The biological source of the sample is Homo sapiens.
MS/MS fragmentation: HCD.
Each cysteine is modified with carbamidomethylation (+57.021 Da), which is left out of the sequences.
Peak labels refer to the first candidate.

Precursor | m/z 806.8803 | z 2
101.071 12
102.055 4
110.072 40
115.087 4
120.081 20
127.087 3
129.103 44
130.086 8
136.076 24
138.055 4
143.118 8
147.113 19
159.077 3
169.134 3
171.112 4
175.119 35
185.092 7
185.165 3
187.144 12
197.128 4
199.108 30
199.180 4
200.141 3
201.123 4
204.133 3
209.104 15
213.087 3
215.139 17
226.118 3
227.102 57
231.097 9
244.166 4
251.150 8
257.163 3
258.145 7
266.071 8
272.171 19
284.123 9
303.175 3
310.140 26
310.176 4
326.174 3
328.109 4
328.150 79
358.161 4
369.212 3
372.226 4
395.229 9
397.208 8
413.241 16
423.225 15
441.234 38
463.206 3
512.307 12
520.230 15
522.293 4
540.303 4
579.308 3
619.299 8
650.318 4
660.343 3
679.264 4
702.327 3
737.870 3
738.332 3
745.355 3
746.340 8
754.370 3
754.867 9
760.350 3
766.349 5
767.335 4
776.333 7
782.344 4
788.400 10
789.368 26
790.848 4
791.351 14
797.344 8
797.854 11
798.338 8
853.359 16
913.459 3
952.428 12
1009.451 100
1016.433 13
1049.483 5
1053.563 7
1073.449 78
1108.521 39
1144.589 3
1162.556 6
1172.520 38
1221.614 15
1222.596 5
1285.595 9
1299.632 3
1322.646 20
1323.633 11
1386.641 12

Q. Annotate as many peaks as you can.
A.
175.119	y1
303.175	y2
463.206	y3
520.230	y4
619.299	y5
853.359	y7
1016.433	y8
1073.449	y9
1172.520	y10
1285.595	y11
1386.641	y12
227.102	b2
328.150	b3
441.234	b4
540.303	b5
789.368	y7-CH4SO
952.428	y8-CH4SO
1009.451	y9-CH4SO
1108.521	y10-CH4SO
1322.646	y12-CH4SO
310.140	b3-H2O
423.225	b4-H2O
522.293	b5-H2O
579.308	b6-H2O
199.108	a2
413.241	a4
512.307	a5
187.144	int TL-CO
197.128	int TL-H2O
213.087	int ET-H2O
215.139	int TL
231.097	int ET
101.071	immonium Q
102.055	immonium E
136.076	immonium Y

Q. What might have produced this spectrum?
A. PETLVGYSM(ox)VGCQR
Estimated confidence: confident

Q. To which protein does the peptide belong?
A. Fatty acid synthase (FASN, P49327), residues 124 to 137.